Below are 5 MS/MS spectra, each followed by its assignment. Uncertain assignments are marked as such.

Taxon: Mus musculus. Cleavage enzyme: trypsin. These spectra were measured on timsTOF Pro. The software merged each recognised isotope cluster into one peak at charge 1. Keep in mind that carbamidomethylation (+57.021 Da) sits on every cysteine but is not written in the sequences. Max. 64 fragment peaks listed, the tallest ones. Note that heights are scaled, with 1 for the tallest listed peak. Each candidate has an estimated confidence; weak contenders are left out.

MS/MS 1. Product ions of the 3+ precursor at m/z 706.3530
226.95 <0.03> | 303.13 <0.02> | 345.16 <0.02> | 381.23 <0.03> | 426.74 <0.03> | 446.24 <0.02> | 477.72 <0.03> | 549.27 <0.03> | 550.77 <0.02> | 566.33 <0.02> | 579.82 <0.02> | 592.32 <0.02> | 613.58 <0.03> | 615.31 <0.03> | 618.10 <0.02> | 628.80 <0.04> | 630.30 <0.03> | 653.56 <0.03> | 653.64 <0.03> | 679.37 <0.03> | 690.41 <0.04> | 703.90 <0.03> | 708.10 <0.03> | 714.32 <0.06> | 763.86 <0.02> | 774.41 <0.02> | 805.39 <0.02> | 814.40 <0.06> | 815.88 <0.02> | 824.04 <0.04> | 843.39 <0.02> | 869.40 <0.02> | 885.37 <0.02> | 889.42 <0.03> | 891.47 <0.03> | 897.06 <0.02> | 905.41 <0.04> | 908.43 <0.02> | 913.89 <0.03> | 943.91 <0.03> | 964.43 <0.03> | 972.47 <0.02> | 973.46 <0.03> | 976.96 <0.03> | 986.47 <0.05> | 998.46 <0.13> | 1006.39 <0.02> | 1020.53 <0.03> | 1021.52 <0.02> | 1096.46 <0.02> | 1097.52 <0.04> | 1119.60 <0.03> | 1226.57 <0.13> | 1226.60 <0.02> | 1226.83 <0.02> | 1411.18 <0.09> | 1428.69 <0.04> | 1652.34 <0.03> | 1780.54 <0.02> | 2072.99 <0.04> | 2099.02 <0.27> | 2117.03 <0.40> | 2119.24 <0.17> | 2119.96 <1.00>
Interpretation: LHDFQDEIVENSVTKEK(hib) (very weak) / LHDFQDEIVENSVTK(hib)EK (very weak)
Fragment annotation, assuming the first:
m/z 690.41: y5+
m/z 891.47: y7+
m/z 446.24: y7++
m/z 1020.53: y8+
m/z 1119.60: y9+
m/z 885.37: b7+
m/z 998.46: b8+
m/z 1097.52: b9+
m/z 549.27: b9++
m/z 1226.57: b10+
m/z 714.32: b12++
m/z 763.86: b13++
m/z 814.40: b14++
m/z 345.16: y2-NH3+

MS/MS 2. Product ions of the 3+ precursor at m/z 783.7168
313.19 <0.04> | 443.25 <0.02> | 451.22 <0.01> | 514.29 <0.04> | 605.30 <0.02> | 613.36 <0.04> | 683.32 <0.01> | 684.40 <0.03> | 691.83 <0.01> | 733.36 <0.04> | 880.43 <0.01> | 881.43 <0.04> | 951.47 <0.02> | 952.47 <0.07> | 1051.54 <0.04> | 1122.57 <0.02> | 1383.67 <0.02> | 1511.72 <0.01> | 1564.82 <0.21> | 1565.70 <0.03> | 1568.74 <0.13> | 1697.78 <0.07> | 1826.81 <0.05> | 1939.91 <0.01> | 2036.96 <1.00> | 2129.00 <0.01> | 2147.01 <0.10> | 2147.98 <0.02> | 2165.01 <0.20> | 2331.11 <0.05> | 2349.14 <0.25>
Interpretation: ALQPLEEGEGEEK(hib)VAHQAGDR (very weak)
Fragment annotation:
m/z 683.32: y6+
m/z 691.83: y12++
m/z 1511.72: y13+
m/z 1568.74: y14+
m/z 1697.78: y15+
m/z 1826.81: y16+
m/z 1939.91: y17+
m/z 2036.96: y18+
m/z 2165.01: y19+
m/z 313.19: b3+
m/z 2147.01: y19-H2O+
m/z 2147.98: y19-NH3+
m/z 2349.14: precursor+
m/z 443.25: int EK(hib)V
m/z 514.29: int EK(hib)VA

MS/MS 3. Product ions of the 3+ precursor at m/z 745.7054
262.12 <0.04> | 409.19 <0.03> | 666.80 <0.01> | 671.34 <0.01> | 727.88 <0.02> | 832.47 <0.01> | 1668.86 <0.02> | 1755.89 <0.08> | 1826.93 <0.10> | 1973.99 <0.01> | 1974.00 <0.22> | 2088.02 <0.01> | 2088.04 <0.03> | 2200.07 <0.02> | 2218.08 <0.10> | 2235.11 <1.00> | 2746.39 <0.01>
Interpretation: FNFASDVIDHWASVEK(gg)AGK (strong)
Mods: a diglycine remnant of ubiquitin on K16
Chemical formula: C101H147N27O31
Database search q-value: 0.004
Fragment annotation:
m/z 832.47: y7+
m/z 671.34: y11++
m/z 727.88: y12++
m/z 1668.86: y14+
m/z 1755.89: y15+
m/z 1826.93: y16+
m/z 1973.99: y17+
m/z 2088.02: y18+
m/z 262.12: b2+
m/z 409.19: b3+
m/z 666.80: b11++
m/z 2235.11: precursor+

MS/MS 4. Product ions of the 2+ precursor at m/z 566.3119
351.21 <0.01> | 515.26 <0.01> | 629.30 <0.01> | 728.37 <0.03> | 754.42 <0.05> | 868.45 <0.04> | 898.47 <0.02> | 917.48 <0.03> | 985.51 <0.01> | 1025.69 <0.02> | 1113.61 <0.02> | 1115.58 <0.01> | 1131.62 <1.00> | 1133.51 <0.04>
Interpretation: K(hib)YHNVGLSK (weak)
Fragment annotation:
m/z 754.42: y7+
m/z 917.48: y8+
m/z 515.26: b3+
m/z 629.30: b4+
m/z 728.37: b5+
m/z 898.47: b7+
m/z 985.51: b8+
m/z 1131.62: precursor+

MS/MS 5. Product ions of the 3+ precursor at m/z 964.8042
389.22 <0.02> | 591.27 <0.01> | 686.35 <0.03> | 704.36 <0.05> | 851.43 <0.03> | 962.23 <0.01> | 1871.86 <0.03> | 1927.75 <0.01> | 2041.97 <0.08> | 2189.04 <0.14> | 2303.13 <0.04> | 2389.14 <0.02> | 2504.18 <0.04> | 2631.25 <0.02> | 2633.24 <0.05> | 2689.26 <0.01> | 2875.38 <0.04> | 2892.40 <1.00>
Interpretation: FIQDSIFGLCPHM(ox)TEDNK(but)DLIQGK (very weak)
Fragment annotation:
m/z 1871.86: y15+
m/z 2041.97: y17+
m/z 2189.04: y18+
m/z 2389.14: y20+
m/z 2504.18: y21+
m/z 389.22: b3+
m/z 591.27: b5+
m/z 704.36: b6+
m/z 851.43: b7+
m/z 2689.26: b22+
m/z 686.35: b6-H2O+
m/z 2892.40: precursor+